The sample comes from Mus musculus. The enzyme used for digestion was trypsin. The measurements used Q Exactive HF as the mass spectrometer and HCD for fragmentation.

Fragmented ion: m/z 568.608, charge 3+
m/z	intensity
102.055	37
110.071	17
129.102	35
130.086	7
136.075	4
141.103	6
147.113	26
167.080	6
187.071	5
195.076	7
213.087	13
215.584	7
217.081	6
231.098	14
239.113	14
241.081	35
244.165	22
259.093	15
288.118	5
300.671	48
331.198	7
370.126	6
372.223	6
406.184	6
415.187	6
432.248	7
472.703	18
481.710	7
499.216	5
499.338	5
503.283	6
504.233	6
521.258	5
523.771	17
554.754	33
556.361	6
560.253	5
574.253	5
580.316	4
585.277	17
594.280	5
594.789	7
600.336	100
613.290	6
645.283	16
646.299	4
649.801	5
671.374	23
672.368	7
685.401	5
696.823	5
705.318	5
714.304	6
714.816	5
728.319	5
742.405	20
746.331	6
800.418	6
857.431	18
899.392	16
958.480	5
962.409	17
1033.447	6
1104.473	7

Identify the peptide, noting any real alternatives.
KEGDGSATTDAAPATSPK
Estimated probability: 0.99

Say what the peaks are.
y6+ 600.336
y6++ 300.671
E immonium 102.055
y1-H2O+ 129.102
y1+ 147.113
y7+ 671.374
y2+ 244.165
y8+ 742.405
y9+ 857.431
b10-H2O++ 472.703
b10+ 962.409
b7+ 645.283
b12+ 1104.473
y4+ 432.248
y1-NH3+ 130.086
b10++ 481.710
y3+ 331.198
b9-H2O++ 415.187
b11+ 1033.447
b8+ 746.331
int. TD 217.081
y5+ 503.283
int. TDA 288.118
b6+ 574.253
b8-H2O+ 728.319
int. EG 187.071
y11-H2O++ 521.258
y10+ 958.480

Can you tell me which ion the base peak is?
The peak at m/z 600.336 comes from y6+, that is, the last 6 residues (PATSPK), charge 1+.

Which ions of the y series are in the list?
y1, y2, y3, y4, y5, y6, y7, y8, y9 and y10.

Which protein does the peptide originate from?
Neuromodulin (Gap43, P06837), residues 81 to 98.